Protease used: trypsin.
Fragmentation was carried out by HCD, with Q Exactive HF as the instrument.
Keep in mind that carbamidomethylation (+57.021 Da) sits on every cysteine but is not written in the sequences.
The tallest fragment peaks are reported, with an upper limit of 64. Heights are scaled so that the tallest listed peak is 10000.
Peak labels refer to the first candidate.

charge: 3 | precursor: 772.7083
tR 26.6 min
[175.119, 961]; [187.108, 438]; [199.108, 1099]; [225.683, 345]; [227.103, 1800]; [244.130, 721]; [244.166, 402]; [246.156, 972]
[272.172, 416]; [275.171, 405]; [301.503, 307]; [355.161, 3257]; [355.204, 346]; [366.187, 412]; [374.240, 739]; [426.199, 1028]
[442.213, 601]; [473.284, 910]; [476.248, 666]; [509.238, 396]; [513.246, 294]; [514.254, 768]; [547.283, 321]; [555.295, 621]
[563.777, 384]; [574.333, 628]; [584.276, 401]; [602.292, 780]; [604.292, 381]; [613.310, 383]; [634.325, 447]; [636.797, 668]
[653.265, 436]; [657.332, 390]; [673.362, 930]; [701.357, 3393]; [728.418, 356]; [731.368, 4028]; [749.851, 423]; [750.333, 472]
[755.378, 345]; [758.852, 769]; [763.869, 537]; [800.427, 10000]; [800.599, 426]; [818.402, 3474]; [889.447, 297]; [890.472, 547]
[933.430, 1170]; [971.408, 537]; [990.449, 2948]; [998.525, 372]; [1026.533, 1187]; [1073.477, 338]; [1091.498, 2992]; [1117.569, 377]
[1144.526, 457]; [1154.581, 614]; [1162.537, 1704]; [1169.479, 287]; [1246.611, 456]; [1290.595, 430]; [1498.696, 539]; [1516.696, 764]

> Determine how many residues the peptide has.
23 amino acid residues.

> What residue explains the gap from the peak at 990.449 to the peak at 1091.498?
The gap comes to 101.049. The residue that fits is threonine (T), residue mass 101.048.

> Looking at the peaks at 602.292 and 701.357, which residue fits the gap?
Here the gap is 99.065, a match for valine (V) with its residue mass of 99.068.

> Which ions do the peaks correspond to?
175.12  y1 +R
246.16  y2 +A
476.25  y4 +TE
547.28  y5 +A
731.37  y7 +PS
366.19  y7++
818.40  y8 +S
933.43  y9 +D
990.45  y10 +G
1091.50  y11 +T
1162.54  y12 +A
1290.60  y13 +Q
1516.70  y15 +PE
758.85  y15++
602.29  b6
701.36  b7 +V
800.43  b8 +V
1026.53  b10 +PE
1154.58  b11 +Q
613.31  b12++ +A
1073.48  y11-H2O
1144.53  y12-H2O
636.80  y13-H2O++
750.33  y15-NH3++
584.28  b6-H2O
673.36  a7
998.53  a10
199.11  internal-PE-CO
227.10  internal-PE
355.16  internal-PEQ
426.20  internal-PEQA

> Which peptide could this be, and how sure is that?
TRGGETVVPEQATGDSPSATEAR
Confidence: firm, 99%

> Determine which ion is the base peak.
m/z 800.427 corresponds to b8, i.e. the first 8 residues (TRGGETVV), charge 1+.

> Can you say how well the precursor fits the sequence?
m/z (calc) = 772.7069; error = +1.8 ppm.

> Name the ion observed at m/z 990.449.
The peak at m/z 990.449 is the ion y10, which here means the last 10 residues (GDSPSATEAR), charge 1+.

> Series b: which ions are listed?
b6, b7, b8, b10, b11 and b12.